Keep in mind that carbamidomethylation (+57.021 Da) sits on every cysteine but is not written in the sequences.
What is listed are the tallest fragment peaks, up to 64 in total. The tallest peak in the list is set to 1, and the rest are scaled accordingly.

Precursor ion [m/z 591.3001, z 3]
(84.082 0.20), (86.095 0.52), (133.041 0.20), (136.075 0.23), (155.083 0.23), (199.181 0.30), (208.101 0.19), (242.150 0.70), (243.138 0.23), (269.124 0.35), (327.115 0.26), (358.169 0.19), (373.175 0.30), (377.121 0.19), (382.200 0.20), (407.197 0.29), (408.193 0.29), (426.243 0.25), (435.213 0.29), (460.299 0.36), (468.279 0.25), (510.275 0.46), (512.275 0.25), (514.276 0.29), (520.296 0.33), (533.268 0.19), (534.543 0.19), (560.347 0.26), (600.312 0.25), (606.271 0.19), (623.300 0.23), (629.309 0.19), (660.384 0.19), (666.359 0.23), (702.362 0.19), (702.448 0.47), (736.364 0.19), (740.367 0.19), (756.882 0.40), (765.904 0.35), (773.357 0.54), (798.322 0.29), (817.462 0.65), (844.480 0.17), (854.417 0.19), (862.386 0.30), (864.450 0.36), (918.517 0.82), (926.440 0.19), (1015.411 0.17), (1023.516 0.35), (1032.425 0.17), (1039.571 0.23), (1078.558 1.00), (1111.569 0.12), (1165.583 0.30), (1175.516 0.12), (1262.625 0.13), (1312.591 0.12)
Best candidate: IQPGNPSCTDLELSLK
Confidence: very high
Mods: only the fixed ones
Formula: C75H126N20O27S
Backbone bonds with an ion: 8 of 15
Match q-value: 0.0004
Organism: Homo sapiens
Precursor neutral mass: 1770.878 Da
Stretches of unproven order: I1-Q2, P3-N5, L11-E12, L13-K16
Ions assigned: {"imm(K-NH3)": 84.082, "imm(L/I)": 86.095, "b2": 242.150, "int(PGN)": 269.124, "b5": 510.275, "y11-NH3^2+": 623.300, "y6": 702.448, "y14-H2O^2+": 756.882, "y7": 817.462, "y8": 918.517, "y9": 1078.558, "y10": 1165.583, "y11": 1262.625, "b12": 1312.591}

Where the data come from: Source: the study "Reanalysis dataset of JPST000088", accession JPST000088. organism=Homo sapiens. Digestion of the proteins employed trypsin. The mass spectrometer was TripleTOF 5600.